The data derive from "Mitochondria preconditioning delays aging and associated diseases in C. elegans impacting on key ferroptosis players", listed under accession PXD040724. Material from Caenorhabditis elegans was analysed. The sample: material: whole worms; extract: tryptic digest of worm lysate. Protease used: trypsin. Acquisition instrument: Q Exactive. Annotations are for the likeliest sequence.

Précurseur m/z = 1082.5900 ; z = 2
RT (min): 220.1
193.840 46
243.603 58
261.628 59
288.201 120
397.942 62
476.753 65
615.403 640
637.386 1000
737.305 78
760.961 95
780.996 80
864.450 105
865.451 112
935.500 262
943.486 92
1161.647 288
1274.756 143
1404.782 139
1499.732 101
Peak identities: 288.201 y2 +IR | 864.450 y7 | 935.500 y8 +A | 1161.647 y10 +IL | 1274.756 y11 +I | 865.451 y7+i
First choice: VDQGTLFEIILAANYLDIR (0.90)
Formula: C99H158N24O30 | Mass error: +3.6 ppm | Bond coverage: 5 of 18 | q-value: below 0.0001 | Order taken from the database: V1-E8, A13-D17, I18-R19